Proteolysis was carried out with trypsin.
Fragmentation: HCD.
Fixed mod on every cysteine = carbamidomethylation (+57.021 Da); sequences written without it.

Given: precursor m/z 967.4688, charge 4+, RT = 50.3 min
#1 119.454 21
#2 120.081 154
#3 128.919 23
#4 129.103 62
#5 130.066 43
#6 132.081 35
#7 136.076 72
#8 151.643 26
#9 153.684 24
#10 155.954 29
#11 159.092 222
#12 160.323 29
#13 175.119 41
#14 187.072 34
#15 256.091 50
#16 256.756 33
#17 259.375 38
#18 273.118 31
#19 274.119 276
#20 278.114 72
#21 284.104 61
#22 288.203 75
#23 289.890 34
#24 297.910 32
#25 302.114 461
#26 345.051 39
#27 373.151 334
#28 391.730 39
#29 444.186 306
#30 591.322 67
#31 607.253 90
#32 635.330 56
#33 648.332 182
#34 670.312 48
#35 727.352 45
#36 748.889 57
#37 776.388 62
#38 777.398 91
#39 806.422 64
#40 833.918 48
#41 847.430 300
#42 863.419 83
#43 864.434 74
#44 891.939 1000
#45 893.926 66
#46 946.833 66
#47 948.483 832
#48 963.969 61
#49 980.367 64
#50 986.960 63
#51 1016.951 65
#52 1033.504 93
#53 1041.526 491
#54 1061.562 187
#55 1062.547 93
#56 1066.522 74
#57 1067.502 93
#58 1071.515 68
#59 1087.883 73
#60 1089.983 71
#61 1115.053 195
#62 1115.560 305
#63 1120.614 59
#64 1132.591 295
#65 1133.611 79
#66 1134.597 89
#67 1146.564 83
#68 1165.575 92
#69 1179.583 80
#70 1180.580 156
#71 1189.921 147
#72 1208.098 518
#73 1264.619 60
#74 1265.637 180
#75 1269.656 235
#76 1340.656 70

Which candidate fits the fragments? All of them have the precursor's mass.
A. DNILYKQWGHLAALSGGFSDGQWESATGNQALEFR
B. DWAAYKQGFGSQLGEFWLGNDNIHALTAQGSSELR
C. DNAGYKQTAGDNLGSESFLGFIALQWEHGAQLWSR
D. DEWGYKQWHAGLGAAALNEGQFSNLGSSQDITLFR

Answer B: DWAAYKQGFGSQLGEFWLGNDNIHALTAQGSSELR. Per candidate, the matched b and y ions number 2 for A, 27 for B, 1 for C and 1 for D.

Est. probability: 99%
Fragment ions: {"120.081": "Imm-F", "136.076": "Imm-Y", "159.092": "Imm-W", "175.119": "y1", "187.072": "GE internal", "273.118": "GSQ internal", "274.119": "a2", "284.104": "b2-H2O", "288.203": "y2", "302.114": "b2", "373.151": "b3", "444.186": "b4", "607.253": "b5", "635.330": "y12++", "648.332": "y6", "670.312": "b12++", "748.889": "y14++", "776.388": "y7", "806.422": "y15++", "847.430": "y8", "863.419": "b7", "891.939": "y17++", "948.483": "y9", "1041.526": "y19++", "1061.562": "y10", "1067.502": "b9", "1071.515": "b19++", "1115.053": "y20++", "1115.560": "y11-NH3", "1132.591": "y11", "1165.575": "y32+++", "1179.583": "y21++", "1208.098": "y22++", "1264.619": "y23++", "1269.656": "y12"}